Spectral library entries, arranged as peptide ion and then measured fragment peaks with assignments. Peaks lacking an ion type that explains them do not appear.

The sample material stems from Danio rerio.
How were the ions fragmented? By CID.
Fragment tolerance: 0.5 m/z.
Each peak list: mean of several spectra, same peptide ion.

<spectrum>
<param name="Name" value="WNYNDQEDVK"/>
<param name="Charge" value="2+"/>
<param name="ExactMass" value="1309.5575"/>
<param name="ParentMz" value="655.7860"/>
<peaks>
<p mz="361.20" intensity="196" assignment="y3"/>
<p mz="505.80" intensity="240" assignment="y8^2+"/>
<p mz="600.40" intensity="154" assignment="y5-H2O"/>
<p mz="618.40" intensity="521" assignment="y5"/>
<p mz="693.20" intensity="157" assignment="b5"/>
<p mz="733.40" intensity="309" assignment="y6"/>
<p mz="847.40" intensity="378" assignment="y7"/>
<p mz="933.40" intensity="172" assignment="b7-NH3"/>
<p mz="1010.60" intensity="999" assignment="y8"/>
<p mz="1011.60" intensity="529" assignment="y8 isotope"/>
<p mz="1065.40" intensity="336" assignment="b8"/>
<p mz="1066.60" intensity="159" assignment="b8 isotope"/>
</peaks>
</spectrum>
How sure: 99%

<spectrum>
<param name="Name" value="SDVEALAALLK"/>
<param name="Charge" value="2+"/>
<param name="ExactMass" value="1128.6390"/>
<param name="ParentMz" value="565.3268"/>
<peaks>
<p mz="260.20" intensity="164" assignment="y2"/>
<p mz="373.40" intensity="367" assignment="y3"/>
<p mz="413.20" intensity="186" assignment="b4-H2O"/>
<p mz="431.20" intensity="201" assignment="b4"/>
<p mz="444.40" intensity="999" assignment="y4"/>
<p mz="445.40" intensity="252" assignment="y4 isotope"/>
<p mz="464.40" intensity="351" assignment="y9^2+"/>
<p mz="484.20" intensity="256" assignment="b5-H2O"/>
<p mz="502.20" intensity="328" assignment="b5"/>
<p mz="515.60" intensity="598" assignment="y5"/>
<p mz="516.60" intensity="265" assignment="y5 isotope"/>
<p mz="556.40" intensity="414" assignment="parent-H2O^2+"/>
<p mz="597.40" intensity="254" assignment="b6-H2O"/>
<p mz="615.40" intensity="434" assignment="b6"/>
<p mz="616.40" intensity="173" assignment="b6 isotope"/>
<p mz="628.40" intensity="715" assignment="y6"/>
<p mz="629.40" intensity="167" assignment="y6 isotope"/>
<p mz="686.40" intensity="640" assignment="b7"/>
<p mz="687.40" intensity="288" assignment="b7 isotope"/>
<p mz="699.60" intensity="905" assignment="y7"/>
<p mz="700.60" intensity="219" assignment="y7 isotope"/>
<p mz="739.40" intensity="159" assignment="b8-H2O"/>
<p mz="757.40" intensity="324" assignment="b8"/>
<p mz="758.40" intensity="115" assignment="b8 isotope"/>
<p mz="828.60" intensity="688" assignment="y8"/>
<p mz="829.60" intensity="334" assignment="y8 isotope"/>
<p mz="870.60" intensity="476" assignment="b9"/>
<p mz="871.40" intensity="138" assignment="b9 isotope"/>
<p mz="927.80" intensity="219" assignment="y9"/>
<p mz="983.60" intensity="264" assignment="b10"/>
<p mz="984.60" intensity="165" assignment="b10 isotope"/>
</peaks>
</spectrum>
How sure: 99%

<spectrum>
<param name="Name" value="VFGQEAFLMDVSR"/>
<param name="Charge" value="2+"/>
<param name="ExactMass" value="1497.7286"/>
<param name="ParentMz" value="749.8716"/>
<peaks>
<p mz="262.20" intensity="259" assignment="y2"/>
<p mz="361.20" intensity="302" assignment="y3"/>
<p mz="476.40" intensity="939" assignment="y4"/>
<p mz="477.20" intensity="249" assignment="y4 isotope"/>
<p mz="561.40" intensity="214" assignment="b5"/>
<p mz="589.40" intensity="201" assignment="y5-H2O or y10-H2O^2+"/>
<p mz="607.40" intensity="981" assignment="y5"/>
<p mz="608.40" intensity="307" assignment="y5 isotope"/>
<p mz="615.40" intensity="243" assignment="b6-NH3"/>
<p mz="632.40" intensity="267" assignment="b6"/>
<p mz="700.40" intensity="259" assignment="y12^2+"/>
<p mz="720.40" intensity="979" assignment="y6"/>
<p mz="721.40" intensity="431" assignment="y6 isotope"/>
<p mz="741.00" intensity="337" assignment="parent-H2O^2+"/>
<p mz="762.40" intensity="238" assignment="b7-NH3"/>
<p mz="779.40" intensity="243" assignment="b7"/>
<p mz="867.60" intensity="999" assignment="y7"/>
<p mz="868.40" intensity="438" assignment="y7 isotope"/>
<p mz="892.60" intensity="311" assignment="b8"/>
<p mz="893.60" intensity="216" assignment="b8 isotope"/>
<p mz="938.60" intensity="711" assignment="y8"/>
<p mz="939.60" intensity="408" assignment="y8 isotope"/>
<p mz="1023.60" intensity="395" assignment="b9"/>
<p mz="1024.60" intensity="279" assignment="b9 isotope"/>
<p mz="1067.60" intensity="456" assignment="y9"/>
<p mz="1068.60" intensity="304" assignment="y9 isotope"/>
<p mz="1138.60" intensity="226" assignment="b10"/>
<p mz="1237.60" intensity="235" assignment="b11"/>
<p mz="1252.60" intensity="419" assignment="y11"/>
<p mz="1253.60" intensity="279" assignment="y11 isotope"/>
</peaks>
</spectrum>
How sure: 99%

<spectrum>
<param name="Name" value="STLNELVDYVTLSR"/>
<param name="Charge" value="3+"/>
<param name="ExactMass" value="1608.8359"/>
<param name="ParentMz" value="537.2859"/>
<peaks>
<p mz="262.00" intensity="243" assignment="y2"/>
<p mz="375.20" intensity="216" assignment="y3"/>
<p mz="376.40" intensity="77" assignment="y3 isotope"/>
<p mz="427.20" intensity="70" assignment="y7^2+"/>
<p mz="476.40" intensity="999" assignment="y4"/>
<p mz="477.20" intensity="217" assignment="y4 isotope"/>
<p mz="518.40" intensity="178" assignment="b9^2+"/>
<p mz="531.40" intensity="726" assignment="parent-H2O^3+"/>
<p mz="567.80" intensity="386" assignment="b10^2+"/>
<p mz="575.60" intensity="138" assignment="y5"/>
<p mz="576.40" intensity="64" assignment="y5 isotope"/>
<p mz="609.40" intensity="102" assignment="b11-H2O^2+"/>
<p mz="618.80" intensity="422" assignment="b11^2+"/>
<p mz="658.40" intensity="104" assignment="b6"/>
<p mz="666.00" intensity="406" assignment="b12-H2O^2+"/>
<p mz="674.80" intensity="134" assignment="b12^2+"/>
<p mz="709.60" intensity="55" assignment="b13-H2O^2+"/>
<p mz="718.40" intensity="138" assignment="b13^2+"/>
<p mz="739.40" intensity="71" assignment="b7-H2O"/>
<p mz="757.40" intensity="93" assignment="b7"/>
<p mz="872.40" intensity="113" assignment="b8"/>
<p mz="1035.60" intensity="196" assignment="b9"/>
<p mz="1036.60" intensity="72" assignment="b9 isotope"/>
</peaks>
</spectrum>
How sure: 99%

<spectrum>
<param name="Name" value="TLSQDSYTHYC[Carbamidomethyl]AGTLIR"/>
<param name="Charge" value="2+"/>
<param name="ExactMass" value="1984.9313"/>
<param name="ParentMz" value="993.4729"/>
<peaks>
<p mz="559.40" intensity="249" assignment="y5"/>
<p mz="596.60" intensity="131" assignment="y10^2+"/>
<p mz="630.20" intensity="283" assignment="y6"/>
<p mz="779.20" intensity="201" assignment="y13^2+"/>
<p mz="790.40" intensity="644" assignment="y7"/>
<p mz="791.40" intensity="289" assignment="y7 isotope"/>
<p mz="878.40" intensity="181" assignment="b8-H2O"/>
<p mz="886.80" intensity="303" assignment="y15^2+"/>
<p mz="953.60" intensity="999" assignment="y8"/>
<p mz="954.60" intensity="587" assignment="y8 isotope"/>
<p mz="984.60" intensity="380" assignment="parent-H2O^2+"/>
<p mz="1015.40" intensity="126" assignment="b9-H2O"/>
<p mz="1090.60" intensity="479" assignment="y9"/>
<p mz="1191.60" intensity="661" assignment="y10"/>
<p mz="1192.60" intensity="395" assignment="y10 isotope"/>
<p mz="1354.60" intensity="293" assignment="y11"/>
<p mz="1356.40" intensity="188" assignment="b11"/>
<p mz="1441.60" intensity="387" assignment="y12"/>
<p mz="1442.60" intensity="296" assignment="y12 isotope"/>
</peaks>
</spectrum>
How sure: 99%

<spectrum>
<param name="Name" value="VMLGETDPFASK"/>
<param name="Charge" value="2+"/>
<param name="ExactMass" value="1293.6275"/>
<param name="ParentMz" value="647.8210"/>
<peaks>
<p mz="203.00" intensity="160" assignment="a2"/>
<p mz="231.00" intensity="210" assignment="b2"/>
<p mz="234.00" intensity="101" assignment="y2"/>
<p mz="305.20" intensity="95" assignment="y3"/>
<p mz="344.20" intensity="132" assignment="b3"/>
<p mz="401.20" intensity="84" assignment="b4"/>
<p mz="502.20" intensity="75" assignment="a5"/>
<p mz="512.20" intensity="98" assignment="b5-H2O"/>
<p mz="530.20" intensity="145" assignment="b5"/>
<p mz="532.80" intensity="999" assignment="y10^2+"/>
<p mz="549.40" intensity="693" assignment="y5"/>
<p mz="550.40" intensity="245" assignment="y5 isotope"/>
<p mz="613.20" intensity="117" assignment="b6-H2O"/>
<p mz="631.40" intensity="138" assignment="b6"/>
<p mz="638.80" intensity="496" assignment="parent-H2O^2+"/>
<p mz="664.40" intensity="336" assignment="y6"/>
<p mz="665.40" intensity="130" assignment="y6 isotope"/>
<p mz="728.40" intensity="110" assignment="b7-H2O"/>
<p mz="746.40" intensity="290" assignment="b7"/>
<p mz="747.40" intensity="133" assignment="b7 isotope"/>
<p mz="765.40" intensity="807" assignment="y7"/>
<p mz="766.40" intensity="331" assignment="y7 isotope"/>
<p mz="876.40" intensity="75" assignment="y8-H2O"/>
<p mz="894.40" intensity="261" assignment="y8"/>
<p mz="895.40" intensity="134" assignment="y8 isotope"/>
<p mz="933.40" intensity="93" assignment="y9-H2O"/>
<p mz="951.40" intensity="898" assignment="y9"/>
<p mz="952.40" intensity="447" assignment="y9 isotope"/>
<p mz="990.40" intensity="87" assignment="b9"/>
<p mz="1046.60" intensity="108" assignment="y10-H2O"/>
<p mz="1061.60" intensity="156" assignment="b10"/>
<p mz="1062.60" intensity="97" assignment="b10 isotope"/>
<p mz="1064.60" intensity="958" assignment="y10"/>
<p mz="1065.60" intensity="503" assignment="y10 isotope"/>
<p mz="1148.60" intensity="90" assignment="b11"/>
</peaks>
</spectrum>
How sure: 99%